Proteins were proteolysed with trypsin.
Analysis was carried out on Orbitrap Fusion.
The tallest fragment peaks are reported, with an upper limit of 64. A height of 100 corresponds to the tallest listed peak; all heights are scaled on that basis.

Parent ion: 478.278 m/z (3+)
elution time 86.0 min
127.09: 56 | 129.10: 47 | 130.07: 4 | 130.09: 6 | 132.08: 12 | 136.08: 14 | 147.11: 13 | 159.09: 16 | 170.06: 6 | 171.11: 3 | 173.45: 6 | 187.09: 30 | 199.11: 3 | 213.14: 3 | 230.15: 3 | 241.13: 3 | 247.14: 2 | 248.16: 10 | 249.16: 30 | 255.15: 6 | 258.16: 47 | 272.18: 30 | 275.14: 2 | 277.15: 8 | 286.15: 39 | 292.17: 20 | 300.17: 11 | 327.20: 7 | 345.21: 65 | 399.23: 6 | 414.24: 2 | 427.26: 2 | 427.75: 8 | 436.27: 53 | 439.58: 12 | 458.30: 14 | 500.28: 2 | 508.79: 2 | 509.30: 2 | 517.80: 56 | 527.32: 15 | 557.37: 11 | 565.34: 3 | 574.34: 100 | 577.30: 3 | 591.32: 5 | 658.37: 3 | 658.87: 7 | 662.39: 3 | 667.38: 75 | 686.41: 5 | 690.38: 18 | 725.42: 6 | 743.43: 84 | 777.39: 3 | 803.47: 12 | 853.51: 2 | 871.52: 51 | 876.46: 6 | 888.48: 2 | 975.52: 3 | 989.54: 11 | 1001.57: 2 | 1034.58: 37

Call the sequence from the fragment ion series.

Converting the precursor at m/z 478.278 (3+) to neutral mass gives 1431.812 Da.

The y series is read from the C-terminus and starts from water plus a proton (19.018):
y1 147.11: +128.09 = K
y2 248.16: +101.05 = T
y3 345.21: +97.05 = P
y4 458.30: +113.09 = L/I
y5 557.37: +99.07 = V
y6 686.41: +129.04 = E
y7 743.43: +57.02 = G
y8 871.52: +128.09 = K
y9 1034.58: +163.06 = Y
From the end of the y ladder to the whole peptide (MH+): 398.24 = residues not identified by this step

b ladder, starting at 1.007 for a proton, read from the N-terminus:
b2 286.15: +285.14 = a gap, perhaps E + R, or V + W
b? 876.46: +590.31 = residues not identified by this step
b? 975.52: +99.06 = V

b 286.15 plus y 1034.58 differs from the neutral mass plus two protons by 113.10 = L/I

These steps get as far as [285.14]LYKGEVLPTK, leaving the gaps open. L is written for L/I.

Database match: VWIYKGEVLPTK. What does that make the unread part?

VW weighs 285.148, for the gap of 285.14.
Peptide mass: 1431.813 Da (calculated).

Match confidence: 99%
Interpreted peaks: 129.10 [y1-H2O]; 130.09 [y1-NH3]; 136.08 [Imm-Y]; 147.11 [y1]; 159.09 [Imm-W]; 171.11 [PT-CO internal]; 199.11 [PT internal]; 230.15 [y2-H2O]; 248.16 [y2]; 249.16 [IY-CO internal]; 258.16 [a2]; 272.18 [WI-CO internal]; 277.15 [IY internal]; 286.15 [b2]; 292.17 [YK internal]; 300.17 [WI internal]; 327.20 [y3-H2O]; 345.21 [y3]; 399.23 [GEVL internal]; 414.24 [KGEV internal]; 427.26 [y8-H2O 2+]; 427.75 [y8-NH3 2+]; 436.27 [y8 2+]; 458.30 [y4]; 508.79 [y9-H2O 2+]; 517.80 [y9 2+]; 557.37 [y5]; 565.34 [y10-H2O 2+]; 574.34 [y10 2+]; 658.37 [y11-H2O 2+]; 658.87 [y11-NH3 2+]; 667.38 [y11 2+]; 686.41 [y6]; 725.42 [y7-H2O]; 743.43 [y7]; 853.51 [y8-H2O]; 871.52 [y8]; 876.46 [b7]; 975.52 [b8]; 1034.58 [y9]